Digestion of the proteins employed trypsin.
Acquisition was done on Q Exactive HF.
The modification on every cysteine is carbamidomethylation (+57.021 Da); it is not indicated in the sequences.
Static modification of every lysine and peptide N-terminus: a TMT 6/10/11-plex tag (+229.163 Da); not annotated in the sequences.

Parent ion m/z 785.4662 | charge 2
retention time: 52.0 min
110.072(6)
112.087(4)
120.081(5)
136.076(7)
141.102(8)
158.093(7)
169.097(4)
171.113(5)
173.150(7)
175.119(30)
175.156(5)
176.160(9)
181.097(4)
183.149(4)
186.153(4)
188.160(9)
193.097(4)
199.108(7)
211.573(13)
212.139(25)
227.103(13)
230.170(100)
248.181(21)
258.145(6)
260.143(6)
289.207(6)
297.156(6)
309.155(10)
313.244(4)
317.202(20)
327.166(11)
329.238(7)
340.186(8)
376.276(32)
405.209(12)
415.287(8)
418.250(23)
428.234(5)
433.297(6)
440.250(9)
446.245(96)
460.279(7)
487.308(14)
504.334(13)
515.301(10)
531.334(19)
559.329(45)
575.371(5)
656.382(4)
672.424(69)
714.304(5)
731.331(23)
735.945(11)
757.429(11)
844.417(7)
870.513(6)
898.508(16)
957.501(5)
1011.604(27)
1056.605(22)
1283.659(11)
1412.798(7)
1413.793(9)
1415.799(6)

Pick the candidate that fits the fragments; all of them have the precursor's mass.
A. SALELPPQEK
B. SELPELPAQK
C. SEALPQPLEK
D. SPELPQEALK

The answer is B. Matching b and y ions: 2 for A, 10 for B, 3 for C and 3 for D.

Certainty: almost certain
Annotation:
  141.102 internal PA-CO
  169.097 internal PA
  199.108 internal PE-CO
  227.103 internal PE
  230.170 whole tag
  289.207 a1
  297.156 internal PAQ
  317.202 b1
  340.186 internal ELP
  376.276 y1
  418.250 a2
  428.234 b2-H2O
  446.245 b2
  487.308 y2-NH3
  504.334 y2
  531.334 a3
  559.329 b3
  575.371 y3
  656.382 b4
  672.424 y4
  870.513 a6
  898.508 b6
  1011.604 y7